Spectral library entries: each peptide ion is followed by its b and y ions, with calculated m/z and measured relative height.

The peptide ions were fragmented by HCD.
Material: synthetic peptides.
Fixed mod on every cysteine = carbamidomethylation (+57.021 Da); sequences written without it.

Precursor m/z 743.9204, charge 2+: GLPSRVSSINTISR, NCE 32
```text
- (171.113 201) <b2>
- (175.119 1000) <y1>
- (262.151 218) <y2>
- (511.299 288) <b5>
- (556.807 118) <b11 2+>
- (590.326 125) <y5>
- (658.868 480) <y12 2+>
- (697.399 128) <b7>
- (703.410 132) <y6>
- (784.431 146) <b8>
- (790.442 246) <y7>
- (877.474 726) <y8>
- (897.515 178) <b9>
- (976.542 734) <y9>
- (1011.558 177) <b10>
- (1112.606 326) <b11>
- (1225.690 143) <b12>
- (1312.722 271) <b13>
```

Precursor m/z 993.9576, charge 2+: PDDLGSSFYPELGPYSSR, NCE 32
```text
- (175.119 89) <y1>
- (213.087 184) <b2>
- (328.114 637) <b3>
- (349.183 47) <y3>
- (441.198 84) <b4>
- (498.219 42) <b5>
- (585.251 43) <b6>
- (609.299 76) <y5>
- (666.321 220) <y6>
- (779.405 140) <y7>
- (819.352 34) <b8>
- (1005.500 1000) <y9>
- (1168.563 299) <y10>
- (1315.632 203) <y11>
- (1402.664 198) <y12>
- (1489.696 120) <y13>
- (1546.717 263) <y14>
- (1659.801 58) <y15>
```

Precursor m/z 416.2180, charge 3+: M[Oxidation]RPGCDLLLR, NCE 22
```text
- (152.576 3) <b2 2+>
- (175.119 86) <y1>
- (201.102 3) <b3 2+>
- (201.147 39) <y3 2+>
- (229.613 13) <b4 2+>
- (257.689 54) <y4 2+>
- (288.203 435) <y2>
- (304.144 117) <b2>
- (309.628 74) <b5 2+>
- (315.203 9) <y5 2+>
- (367.141 363) <b6 2+>
- (395.218 408) <y6 2+>
- (401.287 1000) <y3>
- (423.683 169) <b7 2+>
- (458.218 89) <b4>
- (472.255 194) <y8 2+>
- (480.225 37) <b8 2+>
- (514.371 293) <y4>
- (550.306 51) <y9 2+>
- (618.249 49) <b5>
- (629.398 284) <y5>
- (733.276 337) <b6>
- (789.429 12) <y6>
- (846.360 77) <b7>
- (959.444 5) <b8>
```

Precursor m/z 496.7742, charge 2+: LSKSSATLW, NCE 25
```text
- (201.123 63) <b2>
- (205.097 1000) <y1>
- (318.181 201) <y2>
- (329.218 18) <b3>
- (338.187 20) <b7 2+>
- (394.729 23) <b8 2+>
- (416.250 18) <b4>
- (419.229 14) <y3>
- (503.282 11) <b5>
- (574.320 83) <b6>
- (664.330 14) <y6>
- (675.367 343) <b7>
- (788.451 719) <b8>
- (792.425 145) <y7>
- (879.457 170) <y8>
```

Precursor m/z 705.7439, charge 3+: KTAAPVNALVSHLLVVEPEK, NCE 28
```text
- (147.113 149) <y1>
- (230.150 122) <b2>
- (372.224 188) <b4>
- (373.208 480) <y3>
- (377.216 34) <b8 2+>
- (433.758 35) <b9 2+>
- (502.251 103) <y4>
- (532.311 85) <y9 2+>
- (575.827 78) <y10 2+>
- (595.338 280) <b12 2+>
- (601.319 163) <y5>
- (625.361 40) <y11 2+>
- (651.880 250) <b13 2+>
- (682.388 33) <b7>
- (708.422 250) <b14 2+>
- (753.425 200) <b8>
- (757.956 172) <b15 2+>
- (774.443 43) <y14 2+>
- (807.490 146) <b16 2+>
- (813.472 339) <y7>
- (866.509 86) <b9>
- (872.012 279) <b17 2+>
- (872.504 1000) <y16 2+>
- (908.022 168) <y17 2+>
- (926.556 187) <y8>
- (943.541 453) <y18 2+>
- (985.060 36) <b19 2+>
- (994.065 579) <y19 2+>
- (1052.610 98) <b11>
- (1063.615 98) <y9>
- (1150.647 215) <y10>
- (1249.715 105) <y11>
```

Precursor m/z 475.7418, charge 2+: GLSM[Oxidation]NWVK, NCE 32
```text
- (147.113 443) <y1>
- (171.113 342) <b2>
- (246.181 190) <y2>
- (258.145 69) <b3>
- (347.173 27) <y5 2+>
- (390.689 155) <y6 2+>
- (432.261 83) <y3>
- (546.303 232) <y4>
- (693.339 162) <y5>
- (780.371 1000) <y6>
- (804.371 13) <b7>
```

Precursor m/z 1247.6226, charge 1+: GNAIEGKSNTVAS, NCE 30
```text
- (172.072 251) <b2>
- (243.109 1000) <b3>
- (356.193 556) <b4>
- (485.235 320) <b5>
- (670.352 290) <b7>
- (706.373 238) <y7>
- (757.384 668) <b8>
- (763.394 318) <y8>
- (871.427 256) <b9>
- (892.437 221) <y9>
- (972.474 319) <b10>
- (1071.543 387) <b11>
- (1142.580 452) <b12>
```

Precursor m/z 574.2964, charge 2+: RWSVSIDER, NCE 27
```text
- (175.119 114) <y1>
- (304.162 1000) <y2>
- (343.188 5) <b2>
- (419.188 7) <y3>
- (487.241 3) <b8 2+>
- (529.288 11) <b4>
- (616.320 14) <b5>
- (619.305 7) <y5>
- (718.373 6) <y6>
- (729.404 20) <b6>
- (805.405 17) <y7>
- (844.431 889) <b7>
- (973.474 81) <b8>
- (991.484 64) <y8>
```

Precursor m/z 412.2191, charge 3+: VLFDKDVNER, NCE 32
```text
- (175.119 1000) <y1>
- (213.160 136) <b2>
- (304.162 605) <y2>
- (380.701 380) <y6 2+>
- (418.204 139) <y3>
- (511.749 201) <y8 2+>
- (517.273 204) <y4>
- (568.291 154) <y9 2+>
- (632.300 686) <y5>
- (760.395 355) <y6>
- (875.422 148) <y7>
```

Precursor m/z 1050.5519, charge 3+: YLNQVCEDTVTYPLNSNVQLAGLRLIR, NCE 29
```text
- (175.119 186) <y1>
- (277.155 406) <b2>
- (288.203 23) <y2>
- (391.198 274) <b3>
- (399.769 43) <y7 2+>
- (401.287 40) <y3>
- (456.311 47) <y8 2+>
- (519.256 376) <b4>
- (520.340 42) <y9 2+>
- (618.325 242) <b5>
- (670.412 53) <y12 2+>
- (727.434 41) <y13 2+>
- (832.502 656) <y15 2+>
- (914.034 263) <y16 2+>
- (964.557 536) <y17 2+>
- (1014.092 196) <y18 2+>
- (1064.615 432) <y19 2+>
- (1122.129 287) <y20 2+>
- (1186.650 262) <y21 2+>
- (1266.666 1000) <y22 2+>
- (1316.200 278) <y23 2+>
- (1380.229 60) <y24 2+>
- (1437.250 78) <y25 2+>
```

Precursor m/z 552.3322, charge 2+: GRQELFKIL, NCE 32
```text
- (132.102 25) <y1>
- (214.130 22) <b2>
- (245.186 151) <y2>
- (292.661 10) <b5 2+>
- (342.188 12) <b3>
- (366.195 14) <b6 2+>
- (373.281 40) <y3>
- (430.243 50) <b7 2+>
- (471.231 105) <b4>
- (486.785 650) <b8 2+>
- (520.349 10) <y4>
- (584.315 317) <b5>
- (731.383 1000) <b6>
- (859.478 667) <b7>
- (972.562 16) <b8>
```

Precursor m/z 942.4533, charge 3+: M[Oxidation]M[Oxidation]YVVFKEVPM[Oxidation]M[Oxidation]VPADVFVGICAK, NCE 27
```text
- (147.113 39) <y1>
- (295.078 194) <b2>
- (378.181 103) <y3>
- (458.141 166) <b3>
- (548.286 160) <y5>
- (557.210 217) <b4>
- (588.808 155) <y11 2+>
- (647.354 67) <y6>
- (656.278 87) <b5>
- (702.324 48) <b11 2+>
- (775.842 98) <b12 2+>
- (794.423 136) <y7>
- (825.376 102) <b13 2+>
- (833.904 337) <y15 2+>
- (883.438 62) <y16 2+>
- (893.491 63) <y8>
- (931.442 29) <b7>
- (1008.518 84) <y9>
- (1012.007 28) <y18 2+>
- (1060.484 39) <b8>
- (1079.555 74) <y10>
- (1085.541 69) <y19 2+>
- (1135.075 106) <y20 2+>
- (1159.553 336) <b9>
- (1176.608 1000) <y11>
- (1184.609 35) <y21 2+>
- (1266.141 46) <y22 2+>
- (1275.677 72) <y12>
- (1339.659 31) <y23 2+>
- (1422.712 36) <y13>
- (1666.800 43) <y15>
```

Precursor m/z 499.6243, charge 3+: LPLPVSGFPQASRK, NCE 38
```text
- (147.113 36) <y1>
- (211.144 612) <b2>
- (231.145 13) <y4 2+>
- (303.214 30) <y2>
- (324.228 84) <b3>
- (343.701 495) <y6 2+>
- (390.246 119) <y3>
- (417.235 27) <y7 2+>
- (421.281 39) <b4>
- (445.746 13) <y8 2+>
- (461.283 412) <y4>
- (489.262 178) <y9 2+>
- (520.349 19) <b5>
- (538.796 70) <y10 2+>
- (587.322 334) <y11 2+>
- (589.342 351) <y5>
- (607.381 4) <b6>
- (643.864 28) <y12 2+>
- (664.403 75) <b7>
- (686.394 1000) <y6>
- (811.471 43) <b8>
- (833.463 58) <y7>
- (890.484 135) <y8>
- (977.516 564) <y9>
- (1076.585 125) <y10>
- (1173.637 65) <y11>
```

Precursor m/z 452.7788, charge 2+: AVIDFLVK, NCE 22
```text
- (147.113 20) <y1>
- (171.113 345) <b2>
- (246.181 20) <y2>
- (284.197 18) <b3>
- (359.265 8) <y3>
- (367.726 96) <y6 2+>
- (399.224 5) <b4>
- (417.260 40) <y7 2+>
- (506.334 50) <y4>
- (546.292 6) <b5>
- (621.361 177) <y5>
- (659.376 7) <b6>
- (734.445 1000) <y6>
- (758.445 4) <b7>
- (833.513 21) <y7>
```